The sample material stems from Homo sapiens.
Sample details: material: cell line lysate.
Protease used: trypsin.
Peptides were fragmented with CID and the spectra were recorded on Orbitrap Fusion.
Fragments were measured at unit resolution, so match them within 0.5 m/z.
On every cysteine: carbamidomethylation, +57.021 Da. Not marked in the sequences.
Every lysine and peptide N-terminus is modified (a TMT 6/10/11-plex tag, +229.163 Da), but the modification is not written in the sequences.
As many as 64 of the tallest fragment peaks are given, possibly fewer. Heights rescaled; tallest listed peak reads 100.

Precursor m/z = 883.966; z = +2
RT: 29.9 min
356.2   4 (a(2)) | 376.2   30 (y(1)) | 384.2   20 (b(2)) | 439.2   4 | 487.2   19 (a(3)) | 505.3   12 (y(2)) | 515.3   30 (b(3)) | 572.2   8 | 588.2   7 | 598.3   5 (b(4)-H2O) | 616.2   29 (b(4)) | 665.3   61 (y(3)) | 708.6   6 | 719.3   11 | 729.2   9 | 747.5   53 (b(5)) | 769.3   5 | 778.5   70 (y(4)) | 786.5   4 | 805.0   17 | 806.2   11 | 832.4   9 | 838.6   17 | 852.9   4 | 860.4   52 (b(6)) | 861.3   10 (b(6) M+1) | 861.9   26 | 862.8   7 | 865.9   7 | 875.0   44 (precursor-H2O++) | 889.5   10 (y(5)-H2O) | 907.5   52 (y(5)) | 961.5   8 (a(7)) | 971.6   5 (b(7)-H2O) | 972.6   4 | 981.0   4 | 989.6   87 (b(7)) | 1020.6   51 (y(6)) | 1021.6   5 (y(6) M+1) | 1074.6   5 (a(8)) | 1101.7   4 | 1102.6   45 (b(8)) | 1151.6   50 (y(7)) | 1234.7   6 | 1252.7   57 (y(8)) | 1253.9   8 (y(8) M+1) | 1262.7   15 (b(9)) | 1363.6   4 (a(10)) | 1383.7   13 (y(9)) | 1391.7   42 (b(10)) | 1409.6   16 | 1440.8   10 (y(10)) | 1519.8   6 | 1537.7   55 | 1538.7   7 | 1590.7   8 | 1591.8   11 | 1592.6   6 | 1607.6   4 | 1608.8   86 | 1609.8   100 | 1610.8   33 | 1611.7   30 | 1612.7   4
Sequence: PGMTMIEICEK
Match probability: 99%
Modified residues: only the fixed ones
Theoretical neutral mass: 1765.9182 Da
Explained intensity: 63%
From protein: Methionine aminopeptidase 2 (METAP2, P50579)
Residues: 189-199
Organism: Homo sapiens
Measured neutral mass: 1765.917 Da
Stretches of unproven order: none